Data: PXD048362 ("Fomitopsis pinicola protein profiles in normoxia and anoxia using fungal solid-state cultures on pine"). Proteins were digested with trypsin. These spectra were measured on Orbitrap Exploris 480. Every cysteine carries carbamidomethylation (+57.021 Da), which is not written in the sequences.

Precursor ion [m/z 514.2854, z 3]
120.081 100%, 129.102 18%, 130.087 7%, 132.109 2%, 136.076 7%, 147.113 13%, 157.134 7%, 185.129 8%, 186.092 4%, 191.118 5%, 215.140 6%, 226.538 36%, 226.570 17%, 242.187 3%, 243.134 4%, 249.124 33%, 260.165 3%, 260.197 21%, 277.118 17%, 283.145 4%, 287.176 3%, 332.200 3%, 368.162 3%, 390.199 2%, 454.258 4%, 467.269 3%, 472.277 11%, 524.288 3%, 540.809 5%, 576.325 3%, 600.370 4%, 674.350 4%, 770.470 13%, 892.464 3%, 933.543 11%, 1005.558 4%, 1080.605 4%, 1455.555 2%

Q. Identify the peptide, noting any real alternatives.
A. FELAFYGLKPDIK
Est. probability: 99%
Alternatives: none close

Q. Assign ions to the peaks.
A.
| m/z | ion |
|---|---|
| 120.081 | immonium F |
| 249.124 | a2 |
| 260.197 | y2 |
| 129.102 | y1-H2O |
| 277.118 | b2 |
| 147.113 | y1 |
| 770.470 | y7 |
| 933.543 | y8 |
| 472.277 | y4 |
| 185.129 | internal-LA |
| 136.076 | immonium Y |
| 157.134 | internal-LA-CO |
| 130.087 | y1-NH3 |
| 215.140 | internal-EL-CO |
| 540.809 | y9^2 |
| 1080.605 | y9 |
| 600.370 | y5 |
| 243.134 | internal-EL |
| 454.258 | y4-H2O |
| 467.269 | y8^2 |
| 368.162 | internal-FYG |
| 576.325 | y10^2 |
| 242.187 | y2-H2O |
| 390.199 | b3 |

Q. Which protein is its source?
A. Argininosuccinate synthase (DAEQUDRAFT_764372, A0A165RIP2, Daedalea quercina), residues 129 to 141; the same sequence is also encoded elsewhere (other genes: 1).